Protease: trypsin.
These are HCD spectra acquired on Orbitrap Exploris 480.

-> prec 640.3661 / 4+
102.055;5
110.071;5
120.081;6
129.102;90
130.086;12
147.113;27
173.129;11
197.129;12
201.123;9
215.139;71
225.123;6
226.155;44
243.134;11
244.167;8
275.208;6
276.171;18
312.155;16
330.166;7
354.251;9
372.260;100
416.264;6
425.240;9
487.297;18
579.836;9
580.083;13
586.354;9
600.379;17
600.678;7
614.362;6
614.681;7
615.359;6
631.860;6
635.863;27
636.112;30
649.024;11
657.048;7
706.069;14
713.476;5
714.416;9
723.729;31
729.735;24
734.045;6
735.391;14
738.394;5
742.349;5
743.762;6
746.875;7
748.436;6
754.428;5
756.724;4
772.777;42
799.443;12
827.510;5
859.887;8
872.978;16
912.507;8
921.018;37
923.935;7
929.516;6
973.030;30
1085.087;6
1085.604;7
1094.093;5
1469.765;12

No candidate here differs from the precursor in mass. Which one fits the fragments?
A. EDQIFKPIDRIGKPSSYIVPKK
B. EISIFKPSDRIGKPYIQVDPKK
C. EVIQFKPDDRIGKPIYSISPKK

Option: B; peptide: EISIFKPSDRIGKPYIQVDPKK. Matched b and y ions per candidate: 5 for A, 14 for B and 5 for C.

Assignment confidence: secure, 99%
Peak assignments: 372.260 is y3 | 129.102 is y1-H2O | 215.139 is a2 | 226.155 is int KP | 772.777 is y20³⁺ | 921.018 is y16²⁺ | 636.112 is parent-NH3⁴⁺ | 635.863 is parent-H2O⁴⁺ | 147.113 is y1 | 729.735 is b19³⁺ | 276.171 is int FK | 312.155 is b3-H2O | 706.069 is y18³⁺ | 580.083 is y20⁴⁺ 13C | 130.086 is y1-NH3 | 243.134 is b2 | 173.129 is int IS-CO | 579.836 is y20⁴⁺ | 714.416 is y6 | 354.251 is y3-H2O | 425.240 is b4-H2O | 201.123 is int IS | 586.354 is y5 | 912.507 is y16-NH3²⁺ | 657.048 is y17³⁺ | 330.166 is b3 | 120.081 is Imm-F | 1085.087 is b19-H2O²⁺ | 275.208 is y2 | 743.762 is y19³⁺ | 225.123 is b2-H2O | 1094.093 is b19²⁺ | 102.055 is a1